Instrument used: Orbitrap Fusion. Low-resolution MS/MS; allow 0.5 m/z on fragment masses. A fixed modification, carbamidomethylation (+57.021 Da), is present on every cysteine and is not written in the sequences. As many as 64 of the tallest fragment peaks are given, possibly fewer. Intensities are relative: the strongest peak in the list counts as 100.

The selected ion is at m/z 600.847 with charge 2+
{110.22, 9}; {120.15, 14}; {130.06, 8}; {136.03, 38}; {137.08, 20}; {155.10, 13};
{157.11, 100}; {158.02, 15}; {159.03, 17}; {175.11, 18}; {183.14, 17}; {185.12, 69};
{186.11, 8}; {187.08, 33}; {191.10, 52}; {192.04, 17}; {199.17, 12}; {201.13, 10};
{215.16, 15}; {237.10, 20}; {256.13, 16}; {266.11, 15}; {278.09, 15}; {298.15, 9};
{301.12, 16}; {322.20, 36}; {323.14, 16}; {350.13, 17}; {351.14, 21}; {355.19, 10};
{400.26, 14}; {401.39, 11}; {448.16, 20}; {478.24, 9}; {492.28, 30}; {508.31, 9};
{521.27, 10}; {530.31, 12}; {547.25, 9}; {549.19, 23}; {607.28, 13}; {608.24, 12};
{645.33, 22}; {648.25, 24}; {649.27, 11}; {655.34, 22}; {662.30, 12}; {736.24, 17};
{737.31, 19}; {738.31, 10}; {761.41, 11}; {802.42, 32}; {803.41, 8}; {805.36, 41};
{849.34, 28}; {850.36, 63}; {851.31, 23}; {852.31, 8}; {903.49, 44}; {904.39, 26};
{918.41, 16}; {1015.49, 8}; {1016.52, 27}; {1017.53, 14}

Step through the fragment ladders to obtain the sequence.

The precursor is at m/z 600.847, its charge is 2+, and its neutral mass is 1199.679 Da.

y series | from C-terminus | start H2O + H+ (19.018):
y 155.10: +136.08 = a gap (residues unknown)
y 256.13: +101.03 = T
y 355.19: +99.06 = V
y 492.28: +137.09 = H
y 655.34: +163.06 = Y
y 802.42: +147.08 = F
y 903.49: +101.07 = T
y 1016.52: +113.03 = L/I
End of the y ladder to MH+: 184.17 = a gap that may be A + L/I, or P + S (this step gives no order)

Series: b; read from: N-terminus; start: a proton (1.007):
b2 185.12: +184.11 = a gap that may be A + L/I, or P + S (this step gives no order)
b3 298.15: +113.03 = L/I

From these steps alone: [184.11]LTFYHVT[136.08]. Leu and Ile weigh the same, so both are written L.

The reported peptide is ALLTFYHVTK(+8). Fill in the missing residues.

The gap of 184.11 is AL, calculated 184.121.
The gap of 136.08 is K(+8), calculated 136.109.
Whole peptide: calculated 1199.679 Da, measured 1199.679.

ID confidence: 0.99
Peak labels:
157.11: a2
185.12: b2
903.49: y7
136.03: immonium Y
802.42: y6
492.28: y4
1016.52: y8
904.39: y7 isotope
655.34: y5
256.13: y2
120.15: immonium F
1017.53: y8 isotope
155.10: y1
355.19: y3
298.15: b3
803.41: y6 isotope